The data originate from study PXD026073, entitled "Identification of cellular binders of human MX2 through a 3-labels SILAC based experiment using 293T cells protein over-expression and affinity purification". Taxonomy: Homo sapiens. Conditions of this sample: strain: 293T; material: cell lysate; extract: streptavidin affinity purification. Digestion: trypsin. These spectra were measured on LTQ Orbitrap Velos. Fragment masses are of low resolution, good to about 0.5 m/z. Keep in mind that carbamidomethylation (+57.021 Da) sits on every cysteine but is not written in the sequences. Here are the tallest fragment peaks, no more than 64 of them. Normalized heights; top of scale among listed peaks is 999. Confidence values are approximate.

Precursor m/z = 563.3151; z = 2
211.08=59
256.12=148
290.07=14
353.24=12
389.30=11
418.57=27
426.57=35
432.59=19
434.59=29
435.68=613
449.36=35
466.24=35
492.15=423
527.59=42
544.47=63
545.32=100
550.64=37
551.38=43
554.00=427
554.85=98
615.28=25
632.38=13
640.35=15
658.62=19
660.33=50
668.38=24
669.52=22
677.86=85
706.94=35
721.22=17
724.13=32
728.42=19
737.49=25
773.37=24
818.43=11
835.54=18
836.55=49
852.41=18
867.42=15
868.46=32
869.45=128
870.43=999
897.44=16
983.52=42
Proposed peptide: AALPLTTSDTK[Label:13C(6)15N(2)]
Match confidence: 99%
Not ruled out: -
Theoretical neutral mass: 1124.6169 Da | Share of listed intensity explained: 70% | Bond coverage: 5 of 10 | Source protein: E3 ubiquitin-protein ligase HUWE1 (HUWE1, Q7Z6Z7) | Location: 1498-1508 | Organism: Homo sapiens | Neutral mass: 1124.616 Da | Order not fixed by the main ion series: S8-K11
Fragment annotation: y6 = 660.33 | y7 = 773.37 | y8 = 870.43 | y8 2+ = 435.68 | y9 = 983.52 | y9 2+ = 492.15 | b5 = 466.24 | b7 = 668.38 | b8-H2O = 737.49 | y2 or b3 = 256.12 | parent-H2O 2+ = 554.00